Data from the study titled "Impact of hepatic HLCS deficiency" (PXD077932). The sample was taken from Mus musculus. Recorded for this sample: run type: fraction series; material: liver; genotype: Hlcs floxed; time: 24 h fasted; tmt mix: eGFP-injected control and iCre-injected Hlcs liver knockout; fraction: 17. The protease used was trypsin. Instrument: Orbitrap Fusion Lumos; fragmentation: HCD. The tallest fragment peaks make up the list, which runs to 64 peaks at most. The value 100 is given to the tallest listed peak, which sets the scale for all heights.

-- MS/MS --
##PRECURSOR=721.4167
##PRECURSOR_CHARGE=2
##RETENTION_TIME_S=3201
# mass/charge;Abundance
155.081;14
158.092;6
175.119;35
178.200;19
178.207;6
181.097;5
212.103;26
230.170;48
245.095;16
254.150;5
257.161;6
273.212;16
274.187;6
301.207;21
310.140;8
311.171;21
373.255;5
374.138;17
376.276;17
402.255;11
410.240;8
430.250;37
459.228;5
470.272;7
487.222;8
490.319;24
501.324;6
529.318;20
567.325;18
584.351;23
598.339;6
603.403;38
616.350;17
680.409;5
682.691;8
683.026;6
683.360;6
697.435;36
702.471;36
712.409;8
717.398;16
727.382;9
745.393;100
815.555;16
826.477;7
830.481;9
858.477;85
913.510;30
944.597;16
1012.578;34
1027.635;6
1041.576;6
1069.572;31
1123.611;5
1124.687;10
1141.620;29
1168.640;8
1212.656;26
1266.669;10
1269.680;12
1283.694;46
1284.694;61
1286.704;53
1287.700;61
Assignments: y1 +R (175.119) | y2 +V (274.187) | y3 +V (373.255) | y5 +PN (584.351) | y6 +L (697.435) | y7 +E (826.477) | y8 +S (913.510) | y9 +V (1012.578) | y10 +E (1141.620) | b1 +(+229.16)-A (301.207) | b2 +E (430.250) | b3 +V (529.318) | b4 +S (616.350) | b5 +E (745.393) | b6 +L (858.477) | b8 +PN (1069.572) | b9 +V (1168.640) | y1-NH3 (158.092) | y2-NH3 (257.161) | y4-NH3 (470.272) | y5-NH3 (567.325) | y6-NH3 (680.409) | y10-H2O (1123.611) | b4-H2O (598.339) | b5-H2O (727.382) | a1 (273.212) | a2 (402.255) | a3 (501.324) | a5 (717.398) | a6 (830.481) | a8 (1041.576) | parent-H2O++ (712.409) | internal PN (212.103) | internal PNV (311.171) | internal PNVV (410.240) | cleaved tag (230.170)
Putative IDs: {"(+229.16)-AEVSELPNVVR": "99%"}
Formula: C60[13C]4H109N16[15N]O20; Calculated monoisotopic mass: 1440.8139 Da; Mass error: +3.4 ppm; Intensity explained: 58%; Backbone bonds with an ion: 9 of 10; Organism: Mus musculus; Observed mass: 1440.819 Da; Residues the ladder does not order: P7-N8